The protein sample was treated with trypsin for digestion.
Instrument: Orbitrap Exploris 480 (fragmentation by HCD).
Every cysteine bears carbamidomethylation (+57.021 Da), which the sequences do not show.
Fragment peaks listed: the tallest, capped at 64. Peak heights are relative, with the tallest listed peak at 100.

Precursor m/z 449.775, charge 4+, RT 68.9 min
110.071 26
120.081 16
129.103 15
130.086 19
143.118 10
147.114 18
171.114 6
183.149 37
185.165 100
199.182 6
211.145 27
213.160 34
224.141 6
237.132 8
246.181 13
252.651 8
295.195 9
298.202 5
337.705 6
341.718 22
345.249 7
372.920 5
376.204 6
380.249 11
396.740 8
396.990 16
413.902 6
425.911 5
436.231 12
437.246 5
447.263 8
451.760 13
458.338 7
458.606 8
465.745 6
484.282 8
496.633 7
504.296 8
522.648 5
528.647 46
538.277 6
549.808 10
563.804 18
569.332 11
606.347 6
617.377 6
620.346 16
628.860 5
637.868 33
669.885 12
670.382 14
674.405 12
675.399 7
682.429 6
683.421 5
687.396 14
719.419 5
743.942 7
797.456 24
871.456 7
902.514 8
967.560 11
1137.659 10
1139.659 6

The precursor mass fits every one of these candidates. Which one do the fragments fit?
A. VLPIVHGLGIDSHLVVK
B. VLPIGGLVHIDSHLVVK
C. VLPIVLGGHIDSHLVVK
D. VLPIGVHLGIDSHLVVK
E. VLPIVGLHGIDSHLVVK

Option A, VLPIVHGLGIDSHLVVK. How many b and y ions does each candidate match? 19 for A, 14 for B, 15 for C, 16 for D and 17 for E.

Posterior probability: 99%
Assignments: 110.071 [immonium H]; 129.103 [y1-H2O]; 130.086 [y1-NH3]; 143.118 [internal GL-CO]; 147.114 [y1]; 171.114 [internal GL]; 183.149 [internal LP-CO]; 185.165 [a2]; 211.145 [internal LP]; 213.160 [b2]; 246.181 [y2]; 298.202 [y5^2]; 341.718 [y6^2]; 345.249 [y3]; 396.740 [y15^4]; 447.263 [y8-NH3^2]; 458.338 [y4]; 458.606 [y13^3]; 484.282 [y9^2]; 504.296 [internal PIVHG]; 528.647 [y15^3]; 569.332 [y11^2]; 617.377 [internal PIVHGL]; 628.860 [y12-H2O^2]; 637.868 [y12^2]; 669.885 [b13^2]; 670.382 [b13^2 13C]; 682.429 [y6]; 687.396 [y13^2]; 743.942 [y14^2]; 797.456 [y7]; 967.560 [y9]; 1137.659 [y11]